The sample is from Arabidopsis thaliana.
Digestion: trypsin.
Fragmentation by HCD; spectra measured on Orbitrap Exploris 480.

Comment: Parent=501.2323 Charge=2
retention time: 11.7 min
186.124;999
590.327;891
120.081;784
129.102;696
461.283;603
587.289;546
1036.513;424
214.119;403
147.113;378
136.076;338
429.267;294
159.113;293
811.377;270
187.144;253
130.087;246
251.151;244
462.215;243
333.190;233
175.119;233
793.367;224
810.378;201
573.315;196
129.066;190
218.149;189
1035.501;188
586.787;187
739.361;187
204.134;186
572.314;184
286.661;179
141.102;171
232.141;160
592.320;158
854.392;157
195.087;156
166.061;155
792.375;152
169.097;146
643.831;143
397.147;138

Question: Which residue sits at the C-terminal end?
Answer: K = lysine.

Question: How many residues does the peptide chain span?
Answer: It contains 8 residues.

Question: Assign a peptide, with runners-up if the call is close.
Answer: FDYEKDGK
ID confidence: firm
Alternatives: -

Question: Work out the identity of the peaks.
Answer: F immonium (120.081), y1-H2O (129.102), y1-NH3 (130.087), Y immonium (136.076), y1 (147.113), y2-H2O (186.124), y2 (204.134), y6 (739.361), y7 (854.392)
Probably mixed in: NVIHGSDSVESARK/3 at m/z 500.26, with b2 (214.119), y4 (461.283), y5 (590.327), b8 (810.378), y10 (1035.501)